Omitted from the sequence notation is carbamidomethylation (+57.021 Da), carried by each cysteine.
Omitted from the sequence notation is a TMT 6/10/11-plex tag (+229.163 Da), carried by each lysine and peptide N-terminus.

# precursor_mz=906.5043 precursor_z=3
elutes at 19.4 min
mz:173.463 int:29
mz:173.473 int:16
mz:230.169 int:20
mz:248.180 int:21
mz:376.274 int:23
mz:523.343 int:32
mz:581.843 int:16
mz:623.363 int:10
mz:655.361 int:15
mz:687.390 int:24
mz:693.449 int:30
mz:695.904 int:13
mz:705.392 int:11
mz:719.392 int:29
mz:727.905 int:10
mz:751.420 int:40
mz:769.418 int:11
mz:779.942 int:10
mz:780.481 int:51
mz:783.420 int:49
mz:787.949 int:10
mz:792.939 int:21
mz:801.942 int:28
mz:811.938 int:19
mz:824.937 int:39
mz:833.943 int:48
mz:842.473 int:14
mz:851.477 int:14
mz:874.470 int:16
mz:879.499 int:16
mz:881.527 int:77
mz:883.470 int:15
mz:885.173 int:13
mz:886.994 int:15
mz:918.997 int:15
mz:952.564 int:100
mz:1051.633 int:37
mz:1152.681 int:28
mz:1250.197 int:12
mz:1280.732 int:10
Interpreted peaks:
376.274 y1
523.343 y2
693.449 y4
780.481 y5
881.527 y6
952.564 y7
1051.633 y8
1152.681 y9
1280.732 y10
581.843 b8 2+
655.361 b9 2+
719.392 b10 2+
783.420 b11 2+
833.943 b12 2+
883.470 b13 2+
918.997 b14 2+
769.418 y12-H2O 2+
824.937 b12-H2O 2+
874.470 b13-H2O 2+
885.173 precursor-CH4SO 3+
230.169 cleaved tag
Top hit: KGVSSTSGM[Oxidation]QQTVATSGLFK - confident
Mods: oxidation on M9
Chemical formula: C109[13C]12H204N27[15N]3O37S
Monoisotopic mass: 2716.5038 Da
Error: -4.7 ppm
Explained intensity: 67%
Cleavages seen: 11 of 19
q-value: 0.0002
Order not shown by the fragments: K1-G8, G17-L18

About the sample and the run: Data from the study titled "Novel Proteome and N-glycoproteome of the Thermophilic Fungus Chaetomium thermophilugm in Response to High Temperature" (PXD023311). The sample originates from Thermochaetoides thermophila. Experimental condition: strain: CGMCC 3.17990; material: mycelium; medium: CCM medium; time: 3 days growth; temperature: 30, 50 and 55 °C mixed in one TMT set; fraction: 14. Peptides were produced with trypsin as the protease. Data were collected with HCD fragmentation on Q Exactive Plus.